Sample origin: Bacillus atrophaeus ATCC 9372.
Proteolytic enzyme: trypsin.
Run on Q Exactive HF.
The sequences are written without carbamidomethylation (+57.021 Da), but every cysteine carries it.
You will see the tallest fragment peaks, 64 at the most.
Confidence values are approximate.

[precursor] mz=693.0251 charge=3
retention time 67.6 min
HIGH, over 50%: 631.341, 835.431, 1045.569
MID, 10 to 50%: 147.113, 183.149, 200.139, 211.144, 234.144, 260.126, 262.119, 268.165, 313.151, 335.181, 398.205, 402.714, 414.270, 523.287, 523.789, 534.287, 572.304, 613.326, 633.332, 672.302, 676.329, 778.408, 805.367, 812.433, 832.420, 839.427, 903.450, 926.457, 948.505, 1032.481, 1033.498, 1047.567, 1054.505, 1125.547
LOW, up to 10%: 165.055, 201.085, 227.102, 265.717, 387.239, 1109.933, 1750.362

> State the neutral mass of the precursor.
M = (m/z − 1.00728) × 3 = 2076.053 Da.

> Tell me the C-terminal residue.
K (lysine).

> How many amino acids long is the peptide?
It has 19 residues.

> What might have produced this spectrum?
NLKDTPYAEPLGFPGKDSK (99%)

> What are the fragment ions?
147.113 → y1
234.144 → y2
534.287 → y5
631.341 → y6
778.408 → y7
835.431 → y8
948.505 → y9
1045.569 → y10
523.287 → y10^2
572.304 → b5
335.181 → b6^2
832.420 → b7
903.450 → b8
613.326 → y6-H2O
200.139 → a2
183.149 → int PL-CO
201.085 → int AE
211.144 → int PL
227.102 → int EP
268.165 → int PLG
398.205 → int PGKD
523.789 → y10^2+i
Probable second peptide in the scan: TGTAQSFYDGPIK (2+, m/z 692.84): b3 260.126, y4 414.270, y7 839.427, y8 926.457